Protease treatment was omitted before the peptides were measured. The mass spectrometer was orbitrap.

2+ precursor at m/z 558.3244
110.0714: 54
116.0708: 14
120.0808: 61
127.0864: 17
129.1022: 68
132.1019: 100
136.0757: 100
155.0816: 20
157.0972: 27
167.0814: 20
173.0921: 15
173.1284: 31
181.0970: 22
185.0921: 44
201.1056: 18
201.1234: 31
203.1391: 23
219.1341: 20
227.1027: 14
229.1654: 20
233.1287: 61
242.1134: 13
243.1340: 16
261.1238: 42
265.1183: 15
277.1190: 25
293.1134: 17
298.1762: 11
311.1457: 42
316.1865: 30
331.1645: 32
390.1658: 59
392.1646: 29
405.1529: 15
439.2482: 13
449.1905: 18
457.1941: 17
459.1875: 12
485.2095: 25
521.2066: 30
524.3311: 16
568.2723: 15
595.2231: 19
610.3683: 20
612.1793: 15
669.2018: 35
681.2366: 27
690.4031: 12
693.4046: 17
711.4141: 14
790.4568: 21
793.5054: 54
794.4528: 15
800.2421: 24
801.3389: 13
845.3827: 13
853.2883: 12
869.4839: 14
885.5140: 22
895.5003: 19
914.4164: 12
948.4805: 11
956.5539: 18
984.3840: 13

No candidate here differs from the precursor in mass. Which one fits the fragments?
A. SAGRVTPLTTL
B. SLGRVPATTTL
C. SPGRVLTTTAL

C fits best. The matched b and y ions number 1 for A, 3 for B and 6 for C.

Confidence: near certain
Peak assignments: y1 = 132.1019, a2 = 157.0972, b2-H2O = 167.0814, b2 = 185.0921, y2 = 203.1391, b3 = 242.1134, b6 = 610.3683, b7-H2O = 693.4046, b7 = 711.4141, b8-H2O = 794.4528, b9-H2O = 895.5003